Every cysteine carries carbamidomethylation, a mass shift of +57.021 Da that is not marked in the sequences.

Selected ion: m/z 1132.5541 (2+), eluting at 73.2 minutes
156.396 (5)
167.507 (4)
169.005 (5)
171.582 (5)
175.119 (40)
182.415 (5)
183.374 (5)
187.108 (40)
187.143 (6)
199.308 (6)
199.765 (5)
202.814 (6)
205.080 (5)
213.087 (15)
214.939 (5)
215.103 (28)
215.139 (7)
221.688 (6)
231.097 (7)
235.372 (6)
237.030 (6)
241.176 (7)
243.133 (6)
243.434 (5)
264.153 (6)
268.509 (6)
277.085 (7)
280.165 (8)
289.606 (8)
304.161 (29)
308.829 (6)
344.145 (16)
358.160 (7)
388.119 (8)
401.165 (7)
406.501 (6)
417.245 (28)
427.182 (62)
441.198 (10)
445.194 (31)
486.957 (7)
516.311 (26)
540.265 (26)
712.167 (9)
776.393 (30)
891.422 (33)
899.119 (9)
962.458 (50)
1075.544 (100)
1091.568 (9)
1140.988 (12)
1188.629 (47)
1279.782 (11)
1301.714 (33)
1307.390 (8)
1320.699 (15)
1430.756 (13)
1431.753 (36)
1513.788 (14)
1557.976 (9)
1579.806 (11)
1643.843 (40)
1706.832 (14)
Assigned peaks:
1075.54 → y9
427.18 → b4-H2O
962.46 → y8
1188.63 → y10
187.11 → a2
175.12 → y1
891.42 → y7
1301.71 → y11
445.19 → b4
776.39 → y6
304.16 → y2
215.10 → b2
417.25 → y3
540.27 → b5-H2O
516.31 → y4
344.15 → b3
213.09 → ET-H2O internal
1513.79 → y13-CH4SO
1706.83 → y14
1430.76 → y12
215.14 → TI internal
231.10 → ET internal
277.09 → EM(ox) internal
243.13 → IE internal
187.14 → TI-CO internal
Proposed peptide: DVETIEM(ox)ELILADMEVLER
Est. probability: 0.99
Modified residues: oxidation on M7
Elemental formula: C96H162N22O36S2
Calculated mass: 2263.0964 Da
Explained intensity: 68%
Backbone bonds with an ion: 15 of 18

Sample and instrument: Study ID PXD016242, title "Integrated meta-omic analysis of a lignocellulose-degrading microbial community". The digestion used trypsin. MS instrument: Q Exactive | fragmentation: HCD.